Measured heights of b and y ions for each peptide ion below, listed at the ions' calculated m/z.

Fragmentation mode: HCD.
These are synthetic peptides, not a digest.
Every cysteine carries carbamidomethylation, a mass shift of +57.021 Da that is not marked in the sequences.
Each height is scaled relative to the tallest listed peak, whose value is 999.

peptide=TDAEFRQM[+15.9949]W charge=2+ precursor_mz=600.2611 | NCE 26
1098.467 (170) = y8+
995.425 (370) = b8+
983.440 (959) = y7+
912.403 (629) = y6+
848.390 (290) = b7+
783.361 (999) = y5+
720.331 (170) = b6+
636.292 (390) = y4+
564.230 (50) = b5+
549.737 (30) = y8++
498.216 (140) = b8++
492.224 (140) = y7++
480.191 (30) = y3+
456.705 (30) = y6++
424.698 (70) = b7++
417.162 (230) = b4+
352.133 (140) = y2+
288.119 (360) = b3+
217.082 (919) = b2+
205.097 (260) = y1+

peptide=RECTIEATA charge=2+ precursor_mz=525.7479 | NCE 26
961.441 (60) = b8+
860.393 (999) = b7+
789.356 (819) = b6+
660.313 (410) = b5+
547.229 (120) = b4+
481.224 (200) = b8++
446.182 (20) = b3+
430.700 (160) = b7++
395.182 (240) = b6++
391.182 (20) = y4+
330.660 (80) = b5++
262.140 (60) = y3+
191.103 (430) = y2+

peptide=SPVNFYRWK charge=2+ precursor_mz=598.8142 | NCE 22
1050.516 (190) = b8+
1012.536 (340) = y7+
913.468 (999) = y6+
864.436 (220) = b7+
799.425 (390) = y5+
708.335 (70) = b6+
652.357 (420) = y4+
555.298 (759) = y8++
525.761 (190) = b8++
506.772 (709) = y7++
489.293 (150) = y3+
457.238 (140) = y6++
398.203 (220) = b4+
333.192 (170) = y2+
284.160 (330) = b3+
185.092 (390) = b2+
147.113 (220) = y1+

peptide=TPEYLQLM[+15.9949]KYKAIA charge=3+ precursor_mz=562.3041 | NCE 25
792.429 (307) = y13++
743.902 (692) = y12++
741.887 (154) = b12++
732.356 (77) = b6+
679.381 (384) = y11++
597.849 (230) = y10++
541.307 (999) = y9++
328.150 (154) = b3+
203.139 (77) = y2+
199.108 (307) = b2+

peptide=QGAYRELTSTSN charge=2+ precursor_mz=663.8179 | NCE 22
1107.543 (437) = b10+
1006.495 (177) = b9+
919.463 (291) = b8+
818.416 (406) = b7+
597.791 (406) = b11++
509.220 (479) = y5+
408.173 (437) = y4+
321.140 (416) = y3+
220.093 (999) = y2+
133.061 (728) = y1+

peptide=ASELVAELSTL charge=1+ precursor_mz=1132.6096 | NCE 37
700.351 (70) = b7+
571.309 (110) = b6+
500.271 (250) = b5+
401.203 (779) = b4+
320.182 (30) = y3+
288.119 (999) = b3+
233.150 (80) = y2+
159.076 (250) = b2+

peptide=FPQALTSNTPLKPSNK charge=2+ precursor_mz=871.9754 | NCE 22
1299.727 (416) = y12+
1298.710 (500) = b12+
1186.643 (333) = y11+
1170.615 (83) = b11+
1085.595 (166) = y10+
960.479 (250) = b9+
798.441 (250) = y15++
783.472 (250) = y7+
749.915 (166) = y14++
658.356 (83) = b6+
557.308 (333) = b5+
445.241 (999) = y4+
444.224 (83) = b4+

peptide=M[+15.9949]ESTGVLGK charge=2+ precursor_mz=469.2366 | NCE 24
790.430 (200) = y8+
734.339 (50) = b7+
661.388 (999) = y7+
621.255 (60) = b6+
574.356 (280) = y6+
473.308 (200) = y5+
416.287 (50) = y4+
364.117 (100) = b3+
331.198 (10) = y7++
317.218 (390) = y3+
277.085 (430) = b2+
204.134 (480) = y2+
147.113 (60) = y1+

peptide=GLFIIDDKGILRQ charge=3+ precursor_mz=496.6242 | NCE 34
1057.600 (340) = y9+
944.516 (500) = y8+
829.489 (240) = y7+
714.462 (300) = y6+
659.376 (420) = b6+
586.367 (999) = y5+
585.846 (440) = y10++
529.304 (899) = y9++
472.762 (430) = y8++
431.265 (20) = b4+
416.262 (220) = y3+
415.248 (350) = y7++
357.735 (140) = y6++
318.181 (160) = b3+
303.178 (80) = y2+
171.113 (250) = b2+
147.076 (40) = y1+

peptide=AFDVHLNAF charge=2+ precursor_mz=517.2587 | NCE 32
962.473 (90) = y8+
868.431 (310) = b8+
815.405 (460) = y7+
797.394 (509) = b7+
700.378 (100) = y6+
683.351 (320) = b6+
601.309 (190) = y5+
570.267 (200) = b5+
481.740 (10) = y8++
433.208 (20) = b4+
399.201 (50) = b7++
351.166 (10) = y3+
334.140 (170) = b3+
237.123 (230) = y2+
219.113 (280) = b2+
166.086 (999) = y1+